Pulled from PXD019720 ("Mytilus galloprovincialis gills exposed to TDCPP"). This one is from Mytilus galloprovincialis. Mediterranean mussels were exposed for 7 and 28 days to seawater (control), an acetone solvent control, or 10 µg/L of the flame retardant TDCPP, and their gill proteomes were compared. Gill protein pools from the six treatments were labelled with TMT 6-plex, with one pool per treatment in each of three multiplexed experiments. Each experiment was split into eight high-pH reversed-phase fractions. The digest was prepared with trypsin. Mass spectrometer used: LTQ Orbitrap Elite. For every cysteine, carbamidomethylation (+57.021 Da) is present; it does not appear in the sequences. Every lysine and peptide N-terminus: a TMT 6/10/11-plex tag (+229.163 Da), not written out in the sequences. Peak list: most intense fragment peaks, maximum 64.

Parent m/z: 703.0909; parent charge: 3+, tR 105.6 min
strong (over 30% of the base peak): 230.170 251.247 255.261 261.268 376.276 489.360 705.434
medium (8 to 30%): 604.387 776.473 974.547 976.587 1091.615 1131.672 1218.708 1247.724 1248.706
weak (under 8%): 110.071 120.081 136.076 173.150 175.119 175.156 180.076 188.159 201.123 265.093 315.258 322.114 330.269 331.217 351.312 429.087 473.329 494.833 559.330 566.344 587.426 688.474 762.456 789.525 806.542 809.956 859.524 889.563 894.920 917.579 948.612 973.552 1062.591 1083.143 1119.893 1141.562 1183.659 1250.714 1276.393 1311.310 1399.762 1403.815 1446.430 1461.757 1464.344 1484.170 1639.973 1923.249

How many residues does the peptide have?
It contains 13 residues.

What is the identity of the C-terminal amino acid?
Residue: lysine (K).

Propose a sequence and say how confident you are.
1. KTTQVDSLATDIK	0.99

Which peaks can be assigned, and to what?
y1: 376.276
y2: 489.360
y3: 604.387
y4: 705.434
y5: 776.473
y6: 889.563
y7: 976.587
y8: 1091.615
b1: 587.426
b2: 688.474
b3: 789.525
b4: 917.579
b6: 1131.672
b6++: 566.344
b7: 1218.708
b11++: 809.956
tag ion: 230.170